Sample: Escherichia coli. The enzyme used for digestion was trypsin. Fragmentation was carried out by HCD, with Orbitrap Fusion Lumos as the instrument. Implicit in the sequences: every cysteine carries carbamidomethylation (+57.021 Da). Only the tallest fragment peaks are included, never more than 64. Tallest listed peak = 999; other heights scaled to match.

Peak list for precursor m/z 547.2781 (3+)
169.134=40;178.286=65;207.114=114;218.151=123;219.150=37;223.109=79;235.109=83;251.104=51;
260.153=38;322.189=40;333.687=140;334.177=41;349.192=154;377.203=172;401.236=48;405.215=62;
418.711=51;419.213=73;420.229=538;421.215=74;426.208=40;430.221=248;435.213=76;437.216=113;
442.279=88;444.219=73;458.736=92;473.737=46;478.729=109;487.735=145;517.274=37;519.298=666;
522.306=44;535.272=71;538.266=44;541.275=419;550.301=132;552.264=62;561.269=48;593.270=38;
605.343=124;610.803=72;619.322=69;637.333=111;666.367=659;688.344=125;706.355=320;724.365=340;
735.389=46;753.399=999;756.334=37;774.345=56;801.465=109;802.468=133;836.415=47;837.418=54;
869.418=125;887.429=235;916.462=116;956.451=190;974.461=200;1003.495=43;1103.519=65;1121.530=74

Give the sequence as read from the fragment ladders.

With a charge of 3+, the precursor at m/z 547.2781 amounts to 1638.812 Da as a neutral molecule.

y series from the C-terminal end, starting value H2O + H+ (19.018):
y2 218.151: +199.133 = a gap, perhaps A + K
y3 349.192: +131.041 = M
y4 420.229: +71.037 = A
y5 519.298: +99.069 = V
y6 666.367: +147.069 = F
y7 753.399: +87.032 = S
y8 916.462: +163.063 = Y
y9 1003.495: +87.033 = S
Whole peptide (MH+) minus the last y ion: 636.32 = a gap, not read here

b ions in order from the N-terminus, measured from a proton (1.007):
b? 322.189: +321.182 = a gap, not read here
b? 437.216: +115.027 = D
b? 550.301: +113.085 = L/I
b? 637.333: +87.032 = S
b? 724.365: +87.032 = S
b? 887.429: +163.064 = Y
b? 974.461: +87.032 = S
b? 1121.530: +147.069 = F

That gives <gap 321.182>DLSSYSFVAM<gap 199.133>; these steps do not settle the rest. Leu and Ile weigh the same, so both are written L.

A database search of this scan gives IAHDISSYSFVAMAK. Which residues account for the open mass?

Gap 321.182 -> IAH (321.180)
Gap 199.133 -> AK (199.132)
The whole peptide comes to 1638.808 Da, against 1638.812 measured.

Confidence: confident
What each peak is: 207.114 (internal-SF-28); 218.151 (y2); 223.109 (internal-SY-28); 235.109 (internal-SF); 251.104 (internal-SY); 260.153 (y5^2); 322.189 (b3); 333.687 (y6^2); 334.177 (internal-SFV); 349.192 (y3); 377.203 (y7^2); 405.215 (internal-SFVA); 420.229 (y4); 435.213 (b8-18^2); 437.216 (b4); 444.219 (b8^2); 458.736 (y8^2); 478.729 (b9-18^2); 487.735 (b9^2); 519.298 (y5); 522.306 (a5); 541.275 (p-18^3); 550.301 (b5); 552.264 (b10-18^2); 561.269 (b10^2); 610.803 (b11^2); 619.322 (b6-18); 637.333 (b6); 666.367 (y6); 706.355 (b7-18); 724.365 (b7); 735.389 (y7-18); 753.399 (y7); 869.418 (b8-18); 887.429 (b8); 916.462 (y8); 956.451 (b9-18); 974.461 (b9); 1003.495 (y9); 1103.519 (b10-18); 1121.530 (b10)
Likely co-fragmented peptide: FPHPPLM(+15.99)PVYPVAR/3 at m/z 546.30, with 442.279 (y4); 605.343 (y5); 801.465 (y7); 836.415 (b7)